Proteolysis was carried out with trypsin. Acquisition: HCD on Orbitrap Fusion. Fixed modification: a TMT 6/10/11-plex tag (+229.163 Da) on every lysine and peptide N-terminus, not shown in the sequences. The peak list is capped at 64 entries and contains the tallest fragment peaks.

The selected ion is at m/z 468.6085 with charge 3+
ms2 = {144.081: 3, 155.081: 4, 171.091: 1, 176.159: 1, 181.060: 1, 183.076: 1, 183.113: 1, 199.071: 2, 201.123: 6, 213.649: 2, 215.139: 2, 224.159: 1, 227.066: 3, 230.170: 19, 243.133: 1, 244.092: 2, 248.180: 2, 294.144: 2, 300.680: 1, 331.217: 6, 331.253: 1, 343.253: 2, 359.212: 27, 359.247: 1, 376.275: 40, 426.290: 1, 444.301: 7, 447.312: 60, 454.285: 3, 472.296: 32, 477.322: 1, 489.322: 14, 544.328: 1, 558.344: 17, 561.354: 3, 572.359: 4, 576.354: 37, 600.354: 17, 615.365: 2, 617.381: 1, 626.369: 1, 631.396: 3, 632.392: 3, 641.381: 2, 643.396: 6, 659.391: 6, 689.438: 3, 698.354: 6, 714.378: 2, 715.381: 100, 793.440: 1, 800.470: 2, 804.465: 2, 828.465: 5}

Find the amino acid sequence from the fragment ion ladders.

The precursor at m/z 468.6085, charge 3+, has a neutral mass of 1402.804 Da.

y series, C-terminal end first, starting from the mass of water plus a proton (19.018):
y1 376.275: +357.257 = K(+229.16)
y2 447.312: +71.037 = A
y3 576.354: +129.042 = E
y4 689.438: +113.084 = L/I
y5 804.465: +115.027 = D
Delta (MH+ - last y): 599.35 = a gap of unknown composition

The b series goes from the N-terminus, and its starting value is a proton (1.007):
b1 359.212: +358.205 = E with the terminal +229.16
b2 472.296: +113.084 = L/I
b3 600.354: +128.058 = Q
b4 715.381: +115.027 = D
b5 828.465: +113.084 = L/I
From the final b ion to the full peptide (MH+, water subtracted): 557.34 = a gap of unknown composition

The match is ELQDLEAK (calculated mass 1402.807 Da). Telling L from I takes more than these masses.

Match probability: 0.99
Ion assignments: 215.139 = internal LE-28; 224.159 = y2^2; 230.170 = cleaved tag; 243.133 = internal LE; 244.092 = internal QD; 331.217 = a1; 359.212 = b1; 359.247 = y1-17; 376.275 = y1; 444.301 = a2; 447.312 = y2; 454.285 = b2-18; 472.296 = b2; 558.344 = y3-18; 572.359 = a3; 576.354 = y3; 600.354 = b3; 689.438 = y4; 698.354 = b4-17; 715.381 = b4; 800.470 = a5; 804.465 = y5; 828.465 = b5